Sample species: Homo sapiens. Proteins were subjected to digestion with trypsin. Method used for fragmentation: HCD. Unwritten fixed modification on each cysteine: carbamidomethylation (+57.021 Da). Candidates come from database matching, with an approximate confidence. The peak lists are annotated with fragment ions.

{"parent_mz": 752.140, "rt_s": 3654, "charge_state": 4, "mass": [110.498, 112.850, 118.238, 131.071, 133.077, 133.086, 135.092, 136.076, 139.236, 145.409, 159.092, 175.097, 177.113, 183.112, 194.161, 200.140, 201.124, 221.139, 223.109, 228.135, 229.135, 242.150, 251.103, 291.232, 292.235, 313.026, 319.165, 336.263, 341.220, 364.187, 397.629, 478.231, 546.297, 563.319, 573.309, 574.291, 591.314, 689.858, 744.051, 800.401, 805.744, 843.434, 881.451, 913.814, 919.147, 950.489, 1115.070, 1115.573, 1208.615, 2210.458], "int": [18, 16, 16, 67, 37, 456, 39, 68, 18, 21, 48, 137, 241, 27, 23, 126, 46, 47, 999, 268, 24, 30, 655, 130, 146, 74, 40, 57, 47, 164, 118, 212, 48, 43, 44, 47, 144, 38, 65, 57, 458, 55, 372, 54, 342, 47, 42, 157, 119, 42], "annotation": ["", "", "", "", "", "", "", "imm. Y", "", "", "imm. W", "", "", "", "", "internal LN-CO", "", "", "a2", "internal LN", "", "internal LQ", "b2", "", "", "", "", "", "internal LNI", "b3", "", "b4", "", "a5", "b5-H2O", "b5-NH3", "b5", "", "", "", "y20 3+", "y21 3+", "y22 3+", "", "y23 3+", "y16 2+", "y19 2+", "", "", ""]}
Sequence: SYLNIWSELQAYIKEHHTTGLTWSK
Est. probability: 90%
Modified residues: none
Elemental formula: C139H205N35O40
Monoisotopic mass: 3004.5083 Da
Share of listed intensity explained: 64%
Bond coverage: 6 of 24
Species: Homo sapiens
Residues the ladder does not order: S1-Y2, S7-L9, Q10-K25